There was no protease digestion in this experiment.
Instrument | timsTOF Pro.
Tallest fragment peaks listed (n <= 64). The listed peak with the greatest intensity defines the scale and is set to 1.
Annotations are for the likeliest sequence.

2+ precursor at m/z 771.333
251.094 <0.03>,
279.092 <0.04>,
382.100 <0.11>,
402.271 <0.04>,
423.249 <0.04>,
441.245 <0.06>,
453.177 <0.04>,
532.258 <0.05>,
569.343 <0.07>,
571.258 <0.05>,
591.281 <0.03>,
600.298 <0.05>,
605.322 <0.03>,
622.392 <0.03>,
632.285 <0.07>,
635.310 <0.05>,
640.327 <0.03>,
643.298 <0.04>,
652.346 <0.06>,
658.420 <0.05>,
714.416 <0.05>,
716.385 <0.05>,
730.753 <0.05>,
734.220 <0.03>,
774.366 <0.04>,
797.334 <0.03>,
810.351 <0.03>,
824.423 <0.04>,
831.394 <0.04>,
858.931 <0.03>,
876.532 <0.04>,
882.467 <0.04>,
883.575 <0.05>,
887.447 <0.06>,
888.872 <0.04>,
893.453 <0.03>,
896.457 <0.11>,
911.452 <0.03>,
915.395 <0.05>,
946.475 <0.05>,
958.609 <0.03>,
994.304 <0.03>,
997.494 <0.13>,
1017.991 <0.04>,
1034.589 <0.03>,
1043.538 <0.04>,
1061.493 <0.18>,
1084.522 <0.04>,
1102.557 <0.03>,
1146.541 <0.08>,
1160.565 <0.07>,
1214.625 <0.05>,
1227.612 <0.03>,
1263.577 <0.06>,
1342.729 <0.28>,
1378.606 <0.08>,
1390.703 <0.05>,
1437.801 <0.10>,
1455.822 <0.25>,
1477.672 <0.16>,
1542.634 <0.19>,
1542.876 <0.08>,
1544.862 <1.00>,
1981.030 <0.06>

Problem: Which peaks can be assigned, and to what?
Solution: 441.245 -> y3 +FFK, 569.343 -> y4 +K, 716.385 -> y5 +M(ox), 946.475 -> y7 +TE, 1061.493 -> y8 +D, 1160.565 -> y9 +V, 1263.577 -> y10 +C, 632.285 -> y10++, 1378.606 -> y11 +D, 279.092 -> b2 +YD, 382.100 -> b3 +C, 882.467 -> y7-CH4SO, 997.494 -> y8-CH4SO

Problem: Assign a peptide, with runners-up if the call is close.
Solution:
#1 YDCVDTEM(ox)KFFK	99%

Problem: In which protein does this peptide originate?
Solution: Secernin-1 (Scrn1, Q9CZC8), residues 403 to 414.

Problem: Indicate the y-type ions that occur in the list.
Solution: y3, y4, y5, y7, y8, y9, y10 and y11.

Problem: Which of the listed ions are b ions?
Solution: b2 and b3.

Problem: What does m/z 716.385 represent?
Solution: Ion y5 is the peak at m/z 716.385: the last 5 residues (MKFFK), charge 1+.